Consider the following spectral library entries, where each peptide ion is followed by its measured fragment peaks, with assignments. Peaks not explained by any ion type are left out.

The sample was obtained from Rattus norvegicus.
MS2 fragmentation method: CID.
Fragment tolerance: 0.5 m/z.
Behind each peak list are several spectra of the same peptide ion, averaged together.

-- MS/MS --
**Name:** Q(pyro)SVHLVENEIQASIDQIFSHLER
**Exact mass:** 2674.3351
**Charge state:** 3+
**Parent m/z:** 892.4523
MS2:
  175.13|4 y1
  304.20|6 y2
  407.27|9 a4
  417.27|9 y3 or b4-H2O
  435.23|35 b4
  451.27|3 y7++
  510.27|7 b9++
  515.30|12 y8++ or y13+++
  520.33|10 a5
  548.33|34 b5
  554.37|14 y4
  566.80|19 b10++
  572.80|7 y9++
  619.37|4 a6
  630.83|19 b11++
  641.37|34 y5
  647.43|39 b6
  672.87|10 y11++
  700.87|16 b13-H2O++
  772.40|11 y13++
  776.47|22 b7
  788.50|86 y6
  901.60|25 y7
  944.57|12 b17++
  1015.10|35 y17++
  1019.57|100 b9
  1029.67|29 y8
  1064.57|65 y18++
  1132.70|61 b10
  1144.70|89 y9
  1260.70|26 b11
  1331.87|29 b12
  1344.73|43 y11
Probability correct: 0.99